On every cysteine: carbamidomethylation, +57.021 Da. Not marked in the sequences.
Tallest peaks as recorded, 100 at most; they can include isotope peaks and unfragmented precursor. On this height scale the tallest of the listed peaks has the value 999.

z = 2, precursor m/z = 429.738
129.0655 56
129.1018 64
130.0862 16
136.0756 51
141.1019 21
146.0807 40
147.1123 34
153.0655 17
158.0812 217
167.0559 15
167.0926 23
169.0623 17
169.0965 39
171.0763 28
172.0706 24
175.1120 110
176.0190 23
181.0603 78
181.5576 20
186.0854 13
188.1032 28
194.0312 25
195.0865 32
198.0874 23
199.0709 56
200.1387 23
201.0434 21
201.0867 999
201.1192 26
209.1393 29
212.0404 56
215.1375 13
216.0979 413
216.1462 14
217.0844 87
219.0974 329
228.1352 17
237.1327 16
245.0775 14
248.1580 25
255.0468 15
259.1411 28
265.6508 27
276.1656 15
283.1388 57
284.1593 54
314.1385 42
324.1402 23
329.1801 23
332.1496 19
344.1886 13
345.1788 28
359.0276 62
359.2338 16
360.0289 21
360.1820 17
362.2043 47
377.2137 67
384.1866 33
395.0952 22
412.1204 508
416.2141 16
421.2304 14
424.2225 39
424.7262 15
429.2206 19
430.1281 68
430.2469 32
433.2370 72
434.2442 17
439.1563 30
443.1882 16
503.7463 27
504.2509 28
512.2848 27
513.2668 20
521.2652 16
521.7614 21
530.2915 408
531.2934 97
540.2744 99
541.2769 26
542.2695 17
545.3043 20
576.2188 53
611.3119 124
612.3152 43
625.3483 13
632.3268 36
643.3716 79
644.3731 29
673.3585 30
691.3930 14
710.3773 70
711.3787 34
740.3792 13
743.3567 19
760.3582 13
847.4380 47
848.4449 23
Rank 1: TNIPANTK (confidence 99%)
PTMs: none; Matched intensity: 30%; Protein: Neogenin (NEO1, Q92859); Protein positions: 897-904; Protein's organism: Homo sapiens; Observed mass: 857.461 Da
Identified fragments:
147.1123 → y1+ +K
248.1580 → y2+ +T
362.2043 → y3+ +N
433.2370 → y4+ +A
530.2915 → y5+ +P
265.6508 → y5++
643.3716 → y6+ +I
216.0979 → b2+ +TN
329.1801 → b3+ +I
611.3119 → b6+ +PAN
129.1018 → y1-H2O+
130.0862 → y1-NH3+
344.1886 → y3-H2O+
345.1788 → y3-NH3+
416.2141 → y4-NH3+
512.2848 → y5-H2O+
513.2668 → y5-NH3+
740.3792 → y7-NH3+
198.0874 → b2-H2O+
199.0709 → b2-NH3+
188.1032 → a2+
421.2304 → prec-NH3++
283.1388 → internal PAN
384.1866 → internal PANT
434.2442 → y4+ 13C
531.2934 → y5+ 13C
612.3152 → b6+ 13C
644.3731 → y6+ 13C
Looks chimeric with: DEGHHVAYTTR, 3+, precursor 429.20. Ions: b2+ 245.0775, y2+ 276.1656, y3+ 377.2137, b4+ 439.1563, y4+ 540.2744, y6+ 710.3773, y7+ 847.4380

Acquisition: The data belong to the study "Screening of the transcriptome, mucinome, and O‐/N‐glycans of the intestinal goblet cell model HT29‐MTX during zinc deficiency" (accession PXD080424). In terms of species, the sample is from Homo sapiens. The digest was prepared with trypsin. Instrument: Orbitrap Eclipse; fragmentation: HCD.